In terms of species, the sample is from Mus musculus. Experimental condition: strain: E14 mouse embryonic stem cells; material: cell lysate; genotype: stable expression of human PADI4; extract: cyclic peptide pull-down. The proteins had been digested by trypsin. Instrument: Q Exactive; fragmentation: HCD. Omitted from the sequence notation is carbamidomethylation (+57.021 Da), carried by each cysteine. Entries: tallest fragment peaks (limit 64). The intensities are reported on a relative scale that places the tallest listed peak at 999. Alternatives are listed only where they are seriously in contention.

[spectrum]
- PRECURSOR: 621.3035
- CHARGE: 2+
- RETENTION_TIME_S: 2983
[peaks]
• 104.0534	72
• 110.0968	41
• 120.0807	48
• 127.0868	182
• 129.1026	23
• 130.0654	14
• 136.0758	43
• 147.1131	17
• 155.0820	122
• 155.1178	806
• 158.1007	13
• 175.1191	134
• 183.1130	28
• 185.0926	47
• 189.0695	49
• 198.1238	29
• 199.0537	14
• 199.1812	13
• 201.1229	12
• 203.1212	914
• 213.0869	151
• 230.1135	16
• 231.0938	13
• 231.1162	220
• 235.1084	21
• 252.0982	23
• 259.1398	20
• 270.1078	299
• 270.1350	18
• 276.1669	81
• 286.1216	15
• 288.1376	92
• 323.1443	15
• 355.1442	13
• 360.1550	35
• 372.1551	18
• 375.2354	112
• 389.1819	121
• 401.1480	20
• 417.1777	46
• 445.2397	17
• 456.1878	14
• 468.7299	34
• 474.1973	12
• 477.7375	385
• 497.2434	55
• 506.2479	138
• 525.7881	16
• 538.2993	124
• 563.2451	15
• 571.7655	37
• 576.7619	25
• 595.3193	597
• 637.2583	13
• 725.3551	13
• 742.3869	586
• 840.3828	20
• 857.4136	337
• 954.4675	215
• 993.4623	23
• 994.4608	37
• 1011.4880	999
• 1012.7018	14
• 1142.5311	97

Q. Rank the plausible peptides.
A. VMGPN[+0.9840]FGYVTR [firm, 99%]

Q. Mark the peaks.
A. 104.0534 imm. M | 120.0807 imm. F | 127.0868 int(GP-CO) | 136.0758 imm. Y | 155.0820 int(GP) | 175.1191 y1 | 183.1130 int(VT-H2O) | 185.0926 int(PN[+0.9840]-CO) | 189.0695 int(MG) | 201.1229 int(VT) | 203.1212 a2 | 213.0869 int(PN[+0.9840]) | 231.1162 b2 | 259.1398 y2-NH3 | 270.1078 int(GPN[+0.9840]) | 276.1669 y2 | 286.1216 int(MGP) | 288.1376 b3 | 360.1550 int(PN[+0.9840]F) | 375.2354 y3 | 401.1480 int(MGPN[+0.9840]) | 417.1777 int(GPN[+0.9840]F) | 468.7299 y8-H2O^2 | 477.7375 y8^2 | 497.2434 y9-H2O^2 | 506.2479 y9^2 | 538.2993 y4 | 571.7655 y10^2 | 595.3193 y5 | 725.3551 y6-NH3 | 742.3869 y6 | 840.3828 y7-NH3 | 857.4136 y7 | 954.4675 y8 | 994.4608 y9-NH3 | 1011.4880 y9 | 1142.5311 y10

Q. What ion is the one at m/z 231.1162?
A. The peak at m/z 231.1162 belongs to b2, i.e. the first 2 residues (VM), charge 1+.

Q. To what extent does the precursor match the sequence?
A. The error is +1.1 ppm, given a calculated m/z of 621.3028.

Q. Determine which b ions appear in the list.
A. b2 and b3.